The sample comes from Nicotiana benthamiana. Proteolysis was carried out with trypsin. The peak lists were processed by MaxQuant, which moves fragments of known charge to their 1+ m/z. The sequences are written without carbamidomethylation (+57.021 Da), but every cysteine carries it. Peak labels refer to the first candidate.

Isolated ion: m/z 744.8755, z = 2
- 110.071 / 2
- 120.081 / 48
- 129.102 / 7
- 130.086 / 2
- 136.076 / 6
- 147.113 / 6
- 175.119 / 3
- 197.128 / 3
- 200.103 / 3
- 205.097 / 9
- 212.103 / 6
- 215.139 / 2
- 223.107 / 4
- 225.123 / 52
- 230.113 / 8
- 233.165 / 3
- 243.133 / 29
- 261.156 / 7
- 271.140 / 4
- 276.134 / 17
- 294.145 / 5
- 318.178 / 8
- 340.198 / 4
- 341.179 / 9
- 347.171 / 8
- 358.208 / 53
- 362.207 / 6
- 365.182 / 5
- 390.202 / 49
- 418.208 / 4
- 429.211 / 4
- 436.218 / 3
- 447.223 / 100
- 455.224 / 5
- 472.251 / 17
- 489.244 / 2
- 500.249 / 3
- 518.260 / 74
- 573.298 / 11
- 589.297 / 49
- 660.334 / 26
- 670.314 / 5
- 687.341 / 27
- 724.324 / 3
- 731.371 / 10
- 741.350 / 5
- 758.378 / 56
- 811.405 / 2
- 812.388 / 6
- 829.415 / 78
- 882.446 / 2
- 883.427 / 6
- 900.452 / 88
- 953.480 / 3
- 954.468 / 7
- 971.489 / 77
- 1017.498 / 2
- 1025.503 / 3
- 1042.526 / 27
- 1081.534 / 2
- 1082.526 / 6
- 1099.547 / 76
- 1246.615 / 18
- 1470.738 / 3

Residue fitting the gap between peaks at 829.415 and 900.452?
Here the gap is 71.037, a match for alanine (A) with its residue mass of 71.037.

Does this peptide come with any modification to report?
Yes, it is modified: acetylation on the N-terminus.

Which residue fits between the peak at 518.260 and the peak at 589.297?
The spacing comes out at 71.037. That corresponds to alanine (A), residue mass 71.037.

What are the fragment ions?
147.113 -> y1, 261.156 -> y2, 358.208 -> y3, 472.251 -> y4, 573.298 -> y5, 687.341 -> y6, 758.378 -> y7, 829.415 -> y8, 900.452 -> y9, 971.489 -> y10, 1042.526 -> y11, 1099.547 -> y12, 1246.615 -> y13, 243.133 -> b2, 390.202 -> b3, 447.223 -> b4, 518.260 -> b5, 589.297 -> b6, 660.334 -> b7, 731.371 -> b8, 1017.498 -> b11, 129.102 -> y1-H2O, 130.086 -> y1-NH3, 340.198 -> y3-H2O, 341.179 -> y3-NH3, 455.224 -> y4-NH3, 670.314 -> y6-NH3, 741.350 -> y7-NH3, 811.405 -> y8-H2O, 812.388 -> y8-NH3, 882.446 -> y9-H2O, 883.427 -> y9-NH3, 953.480 -> y10-H2O, 954.468 -> y10-NH3, 1025.503 -> y11-NH3, 1081.534 -> y12-H2O, 1082.526 -> y12-NH3, 225.123 -> b2-H2O, 429.211 -> b4-H2O, 500.249 -> b5-H2O, 215.139 -> a2, 362.207 -> a3, 200.103 -> internal GAA, 205.097 -> internal FG, 212.103 -> internal NP, 271.140 -> internal GAAA, 276.134 -> internal FGA, 347.171 -> internal FGAA, 120.081 -> imm F

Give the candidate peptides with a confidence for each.
#1 (ac)-SIFGAAAAANTNPNK 99%